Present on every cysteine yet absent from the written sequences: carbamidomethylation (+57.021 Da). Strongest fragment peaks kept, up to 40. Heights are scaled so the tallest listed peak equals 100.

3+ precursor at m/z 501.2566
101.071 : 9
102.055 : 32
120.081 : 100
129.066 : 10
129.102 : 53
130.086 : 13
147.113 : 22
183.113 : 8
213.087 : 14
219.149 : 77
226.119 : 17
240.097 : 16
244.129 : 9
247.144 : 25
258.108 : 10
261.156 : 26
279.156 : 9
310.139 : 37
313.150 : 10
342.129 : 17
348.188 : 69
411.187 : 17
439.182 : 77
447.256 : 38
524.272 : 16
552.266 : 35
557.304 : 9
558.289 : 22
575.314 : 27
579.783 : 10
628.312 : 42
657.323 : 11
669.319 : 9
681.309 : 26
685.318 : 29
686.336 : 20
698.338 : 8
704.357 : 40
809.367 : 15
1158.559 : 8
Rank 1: VFPPDEIEQVSNK 99%
Modifications: none
Elemental formula: C67H104N16O23
Calculated monoisotopic mass: 1500.7460 Da
Precursor mass error: +1.3 ppm
Source protein: Mitochondrial carrier homolog 1 (MTCH1, Q9NZJ7)
Residues: 172-184
Order taken from the database: V1-F2, P4-E6
Explained peaks: 147.113 = y1, 261.156 = y2, 348.188 = y3, 447.256 = y4, 575.314 = y5, 704.357 = y6, 1158.559 = y10, 579.783 = y10²⁺, 628.312 = y11²⁺, 247.144 = b2, 685.318 = b6, 129.102 = y1-H2O, 130.086 = y1-NH3, 244.129 = y2-NH3, 557.304 = y5-H2O, 558.289 = y5-NH3, 279.156 = y5-H2O²⁺, 219.149 = a2, 657.323 = a6, 213.087 = int(PD), 240.097 = int(EQ-H2O), 258.108 = int(EQ), 310.139 = int(PPD), 342.129 = int(PDE), 439.182 = int(PPDE), 552.266 = int(PPDEI), 681.309 = int(PPDEIE), 101.071 = imm(Q), 102.055 = imm(E), 120.081 = imm(F)

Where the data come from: Organism: Homo sapiens. Recorded for this sample: method: Q Exactive, LC-MS/MS. The proteins underwent trypsin digestion. Method used for fragmentation: HCD.